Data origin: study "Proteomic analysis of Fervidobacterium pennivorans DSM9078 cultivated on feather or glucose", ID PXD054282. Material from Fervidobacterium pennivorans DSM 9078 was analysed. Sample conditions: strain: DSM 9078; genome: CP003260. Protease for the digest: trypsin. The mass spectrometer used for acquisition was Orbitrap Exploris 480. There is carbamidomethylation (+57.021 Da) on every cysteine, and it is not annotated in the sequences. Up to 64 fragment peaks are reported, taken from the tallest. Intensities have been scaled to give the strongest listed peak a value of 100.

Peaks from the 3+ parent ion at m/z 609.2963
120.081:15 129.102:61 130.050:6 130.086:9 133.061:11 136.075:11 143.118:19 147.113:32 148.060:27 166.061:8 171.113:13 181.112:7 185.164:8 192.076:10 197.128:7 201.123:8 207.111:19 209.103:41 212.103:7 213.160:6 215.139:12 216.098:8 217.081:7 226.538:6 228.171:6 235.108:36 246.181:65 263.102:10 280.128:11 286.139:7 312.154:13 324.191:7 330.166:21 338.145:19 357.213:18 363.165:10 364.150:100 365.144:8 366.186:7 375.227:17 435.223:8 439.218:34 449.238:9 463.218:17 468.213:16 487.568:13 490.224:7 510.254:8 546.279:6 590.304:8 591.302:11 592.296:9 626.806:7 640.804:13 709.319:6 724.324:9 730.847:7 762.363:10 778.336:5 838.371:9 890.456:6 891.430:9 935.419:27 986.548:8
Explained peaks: 148.060 y1 +E, 546.279 y5, 209.103 b2 +AH, 338.145 b3 +E, 709.319 b6 +LEE, 640.804 b11^2, 130.050 y1-H2O, 217.081 y2-H2O, 330.166 y3-H2O, 778.336 b7-H2O, 891.430 b8-H2O, 730.847 b13-H2O^2, 181.112 a2
Ranked matches: {"AHELEESIHPHPTLSE": "80%"}
Observed mass: 1824.867 Da